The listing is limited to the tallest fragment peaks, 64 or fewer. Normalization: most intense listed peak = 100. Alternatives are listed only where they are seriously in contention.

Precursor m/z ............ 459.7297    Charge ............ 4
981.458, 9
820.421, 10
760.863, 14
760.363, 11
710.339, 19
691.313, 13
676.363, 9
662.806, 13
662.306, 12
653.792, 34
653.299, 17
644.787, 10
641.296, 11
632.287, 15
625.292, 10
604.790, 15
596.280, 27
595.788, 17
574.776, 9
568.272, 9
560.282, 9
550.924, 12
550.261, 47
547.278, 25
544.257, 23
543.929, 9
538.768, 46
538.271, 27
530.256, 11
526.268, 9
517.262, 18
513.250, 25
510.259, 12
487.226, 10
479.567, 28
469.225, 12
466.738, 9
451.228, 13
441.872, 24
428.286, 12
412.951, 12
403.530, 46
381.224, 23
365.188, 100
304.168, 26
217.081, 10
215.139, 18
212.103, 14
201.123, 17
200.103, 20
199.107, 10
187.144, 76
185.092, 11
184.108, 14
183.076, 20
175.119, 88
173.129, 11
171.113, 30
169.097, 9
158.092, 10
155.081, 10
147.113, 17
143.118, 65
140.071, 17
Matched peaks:
| m/z | ion |
|---|---|
| 175.119 | y1+ +R |
| 451.228 | y3+ +FE |
| 547.278 | y9++ |
| 365.188 | y9+++ |
| 604.790 | y10++ +D |
| 403.530 | y10+++ |
| 662.306 | y11++ +D |
| 441.872 | y11+++ |
| 479.567 | y12+++ +L |
| 513.250 | y13+++ +T |
| 171.113 | b2+ +VA |
| 158.092 | y1-NH3+ |
| 466.738 | y7-NH3++ |
| 510.259 | y8-NH3++ |
| 538.271 | y9-H2O++ |
| 538.768 | y9-NH3++ |
| 595.788 | y10-H2O++ |
| 596.280 | y10-NH3++ |
| 653.299 | y11-H2O++ |
| 653.792 | y11-NH3++ |
| 710.339 | y12-NH3++ |
| 760.363 | y13-H2O++ |
| 760.863 | y13-NH3++ |
| 143.118 | a2+ |
| 187.144 | TL-CO internal |
| 200.103 | AQ internal |
| 215.139 | TL internal |
| 662.806 | y11++ iso1 |
Leading candidate: VAQTLDDGSARDRFER
Posterior probability: 0.99
Next best: none
Molecular formula: C75H122N26O28
Precursor error: -1.4 ppm
Share of listed intensity explained: 63%
Bond coverage: 8 of 15
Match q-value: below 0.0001
Observed mass: 1834.890 Da
Residues whose order the peaks leave open: V1-A2, G8-R13, F14-E15

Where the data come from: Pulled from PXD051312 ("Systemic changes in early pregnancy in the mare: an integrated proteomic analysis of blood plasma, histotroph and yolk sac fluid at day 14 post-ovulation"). Sample source (organism): Equus caballus. The sample was digested using trypsin. Fragmentation by HCD.